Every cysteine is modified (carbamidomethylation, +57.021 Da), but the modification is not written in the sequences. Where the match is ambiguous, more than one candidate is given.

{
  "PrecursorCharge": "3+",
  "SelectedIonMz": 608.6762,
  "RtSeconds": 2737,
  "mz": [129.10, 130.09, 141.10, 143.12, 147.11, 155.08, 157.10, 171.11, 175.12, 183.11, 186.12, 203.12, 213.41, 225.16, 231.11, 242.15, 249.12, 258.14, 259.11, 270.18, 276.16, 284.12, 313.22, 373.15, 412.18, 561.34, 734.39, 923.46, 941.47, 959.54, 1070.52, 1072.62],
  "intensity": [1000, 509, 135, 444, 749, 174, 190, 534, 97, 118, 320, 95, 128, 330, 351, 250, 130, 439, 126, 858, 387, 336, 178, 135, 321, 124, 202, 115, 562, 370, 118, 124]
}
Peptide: VGIAPGEQINQRPFAVK
Confidence: 0.90
Runners-up: none
Molecular formula: C82H134N24O23
Calculated monoisotopic mass: 1823.0054 Da
Precursor mass error: +0.8 ppm
Share of listed intensity explained: 62%
Bond coverage: 6 of 16
Interpreted peaks: {"a2": 129.10, "b3": 270.18, "y1": 147.11, "int GI": 171.11, "y1-NH3": 130.09, "int GI-CO": 143.12, "y8": 959.54, "int PGE": 284.12, "int PGEQ": 412.18, "int QI": 242.15, "b8-H2O": 734.39, "b2": 157.10, "int PG": 155.08, "y5": 561.34, "y9": 1072.62}

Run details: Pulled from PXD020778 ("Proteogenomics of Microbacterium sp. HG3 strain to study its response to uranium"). Sample from Microbacterium sp. Conditions of this sample: strain: HG3. The sample was digested using trypsin. MS used: Q Exactive HF.